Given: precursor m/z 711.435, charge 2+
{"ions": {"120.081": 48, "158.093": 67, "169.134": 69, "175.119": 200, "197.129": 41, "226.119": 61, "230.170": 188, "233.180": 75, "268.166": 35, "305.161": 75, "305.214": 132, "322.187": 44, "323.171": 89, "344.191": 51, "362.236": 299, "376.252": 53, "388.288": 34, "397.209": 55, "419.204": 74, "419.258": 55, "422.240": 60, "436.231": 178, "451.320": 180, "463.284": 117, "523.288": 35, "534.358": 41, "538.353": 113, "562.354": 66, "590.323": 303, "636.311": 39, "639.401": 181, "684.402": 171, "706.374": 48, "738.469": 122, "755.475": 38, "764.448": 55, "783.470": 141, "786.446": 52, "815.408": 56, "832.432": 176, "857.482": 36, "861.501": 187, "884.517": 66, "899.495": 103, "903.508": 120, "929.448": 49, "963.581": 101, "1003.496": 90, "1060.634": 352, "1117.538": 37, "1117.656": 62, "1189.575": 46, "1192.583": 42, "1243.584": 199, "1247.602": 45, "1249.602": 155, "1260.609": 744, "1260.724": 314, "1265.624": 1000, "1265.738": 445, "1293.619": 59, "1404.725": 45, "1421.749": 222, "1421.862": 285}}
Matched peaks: 305.214 cleaved tag, 362.236 b1, 451.320 y1, 538.353 y2, 639.401 y3, 684.402 b4, 738.469 y4, 755.475 a5, 783.470 b5, 884.517 b6, 963.581 y6, 1060.634 y7, 1421.862 prec
Sequences that fit:
- [TMTpro]-GPPQVTSK[TMTpro] [0.99]
Modifications: a TMTpro tag on the N-terminus and a TMTpro tag on K8; Chemical formula: C51[13C]14H110N12[15N]4O18; Matched intensity: 25%; Order not shown by the fragments: P3-Q4

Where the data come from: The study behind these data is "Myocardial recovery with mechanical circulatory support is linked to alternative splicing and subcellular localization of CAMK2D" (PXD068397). organism=Homo sapiens. Digestion enzyme: trypsin. The mass spectrometer used for acquisition was Q Exactive HF-X. Charge deconvolution was applied to those fragments whose charge was readable.